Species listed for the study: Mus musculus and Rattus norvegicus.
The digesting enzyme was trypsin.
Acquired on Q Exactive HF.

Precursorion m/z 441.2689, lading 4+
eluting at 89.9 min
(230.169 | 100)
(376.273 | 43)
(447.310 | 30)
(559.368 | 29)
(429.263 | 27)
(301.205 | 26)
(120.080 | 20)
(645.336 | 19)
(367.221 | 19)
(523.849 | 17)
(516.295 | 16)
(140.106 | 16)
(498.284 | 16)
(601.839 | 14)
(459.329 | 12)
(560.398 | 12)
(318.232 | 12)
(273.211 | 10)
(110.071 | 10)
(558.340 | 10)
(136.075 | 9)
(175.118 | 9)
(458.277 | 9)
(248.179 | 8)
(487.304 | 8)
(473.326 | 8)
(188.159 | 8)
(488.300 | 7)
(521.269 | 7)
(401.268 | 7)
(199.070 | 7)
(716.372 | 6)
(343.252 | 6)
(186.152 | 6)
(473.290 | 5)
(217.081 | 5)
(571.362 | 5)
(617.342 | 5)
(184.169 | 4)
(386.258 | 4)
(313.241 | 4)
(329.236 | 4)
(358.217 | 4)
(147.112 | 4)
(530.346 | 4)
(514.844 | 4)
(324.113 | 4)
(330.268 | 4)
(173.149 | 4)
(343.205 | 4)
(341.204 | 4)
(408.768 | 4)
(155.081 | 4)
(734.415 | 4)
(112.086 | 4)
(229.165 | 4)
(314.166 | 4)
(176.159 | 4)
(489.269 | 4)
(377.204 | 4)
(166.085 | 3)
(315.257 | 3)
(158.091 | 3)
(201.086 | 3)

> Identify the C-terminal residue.
It is lysine (K).

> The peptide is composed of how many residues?
It contains 10 residues.

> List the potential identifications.
[TMT6plex]-AQSEAEK[TMT6plex]LAK[TMT6plex]
Estimated probability: 99%

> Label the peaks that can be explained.
ion	m/z
int(SE-H2O)	199.07
int(EA)	201.09
int(SE)	217.08
intact tag	230.17
a1	273.21
b1	301.21
y1	376.27
a2	401.27
b2	429.26
y2	447.31
y4(2+)	459.33
int(EK[TMT6plex])	487.30
a3	488.30
b3-H2O	498.28
y5-H2O(2+)	514.84
b3	516.30
y5(2+)	523.85
int(AEK[TMT6plex])	558.34
y6(2+)	559.37
y3	560.40
b7(2+)	601.84
a4	617.34
b4	645.34
b5	716.37

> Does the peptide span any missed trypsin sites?
1, C-terminal to K7.